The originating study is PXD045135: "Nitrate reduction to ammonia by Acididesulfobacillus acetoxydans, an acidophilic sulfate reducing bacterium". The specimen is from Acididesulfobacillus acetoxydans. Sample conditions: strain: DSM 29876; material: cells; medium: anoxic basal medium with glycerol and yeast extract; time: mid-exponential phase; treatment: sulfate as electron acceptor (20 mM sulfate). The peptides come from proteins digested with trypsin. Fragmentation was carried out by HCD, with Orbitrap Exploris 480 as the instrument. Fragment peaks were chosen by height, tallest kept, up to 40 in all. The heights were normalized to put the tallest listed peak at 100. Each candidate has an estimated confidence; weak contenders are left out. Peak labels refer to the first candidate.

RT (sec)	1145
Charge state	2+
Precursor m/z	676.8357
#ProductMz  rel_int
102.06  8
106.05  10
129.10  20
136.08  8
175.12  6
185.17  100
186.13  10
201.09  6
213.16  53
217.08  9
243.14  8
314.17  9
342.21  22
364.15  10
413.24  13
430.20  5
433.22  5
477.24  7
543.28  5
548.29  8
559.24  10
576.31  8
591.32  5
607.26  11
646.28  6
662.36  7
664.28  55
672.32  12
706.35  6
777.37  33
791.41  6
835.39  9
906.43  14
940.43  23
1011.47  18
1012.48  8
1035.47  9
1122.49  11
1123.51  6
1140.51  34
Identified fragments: 106.05 (y1), 607.26 (y5), 664.28 (y6), 777.37 (y7), 940.43 (y8), 1011.47 (y9), 1140.51 (y10), 213.16 (b2), 342.21 (b3), 413.24 (b4), 217.08 (y2-H2O), 1122.49 (y10-H2O), 185.17 (a2), 186.13 (internal GK), 201.09 (internal EA), 243.14 (internal IE), 314.17 (internal IEA), 364.15 (internal EAY), 430.20 (internal GKED), 102.06 (E immonium), 136.08 (Y immonium)
Best hit: VIEAYLGKEDES (99%)
PTMs: none
Explained intensity: 74%
Backbone bonds with an ion: 7 of 11
Protein match: ABC transporter (DEACI_1617, A0A8S0WN26)
Location: 245-256
Taxon: Acididesulfobacillus acetoxydans
Observed mass: 1351.657 Da
Stretches of unproven order: V1-I2, K8-E11